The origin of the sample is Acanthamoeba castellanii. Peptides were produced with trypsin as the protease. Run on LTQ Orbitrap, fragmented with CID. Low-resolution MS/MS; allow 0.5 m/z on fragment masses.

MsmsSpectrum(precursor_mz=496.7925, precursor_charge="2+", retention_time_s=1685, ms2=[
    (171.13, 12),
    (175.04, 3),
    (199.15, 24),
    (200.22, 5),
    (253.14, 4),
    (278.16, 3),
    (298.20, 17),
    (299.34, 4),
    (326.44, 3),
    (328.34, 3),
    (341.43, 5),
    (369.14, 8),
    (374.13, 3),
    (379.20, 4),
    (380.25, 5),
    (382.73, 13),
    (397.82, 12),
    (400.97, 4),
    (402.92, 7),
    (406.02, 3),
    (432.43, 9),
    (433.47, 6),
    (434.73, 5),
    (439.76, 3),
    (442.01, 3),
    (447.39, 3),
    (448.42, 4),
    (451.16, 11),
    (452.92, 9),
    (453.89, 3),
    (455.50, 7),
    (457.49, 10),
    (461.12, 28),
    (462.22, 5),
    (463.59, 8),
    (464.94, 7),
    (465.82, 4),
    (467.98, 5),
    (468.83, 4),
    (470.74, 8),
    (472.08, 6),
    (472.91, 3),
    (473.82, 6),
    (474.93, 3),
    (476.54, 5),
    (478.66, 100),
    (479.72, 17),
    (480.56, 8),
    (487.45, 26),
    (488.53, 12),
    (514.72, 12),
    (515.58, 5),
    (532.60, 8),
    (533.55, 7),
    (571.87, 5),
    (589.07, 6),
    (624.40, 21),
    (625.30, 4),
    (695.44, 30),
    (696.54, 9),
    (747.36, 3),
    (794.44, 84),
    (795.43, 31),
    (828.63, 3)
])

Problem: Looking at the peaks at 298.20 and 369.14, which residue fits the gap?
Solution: With a residue mass of 71.04, alanine (A) matches the gap of 70.94.

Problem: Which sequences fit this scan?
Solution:
* VVVAYGGTVK | 0.99

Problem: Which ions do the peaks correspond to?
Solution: 171.13: a2 | 199.15: b2 | 298.20: b3 | 369.14: b4 | 397.82: y8^2 | 461.12: y5 | 462.22: y5 isotope | 624.40: y6 | 625.30: y6 isotope | 695.44: y7 | 696.54: y7 isotope | 747.36: b8 | 794.44: y8 | 795.43: y8 isotope

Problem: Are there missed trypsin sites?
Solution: Missed sites: 0.

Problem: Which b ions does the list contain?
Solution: b2, b3, b4 and b8.

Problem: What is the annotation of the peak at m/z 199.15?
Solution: Assignment for m/z 199.15: b2, i.e. the first 2 residues (VV), charge 1+.

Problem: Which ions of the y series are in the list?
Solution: y5, y6, y7 and y8.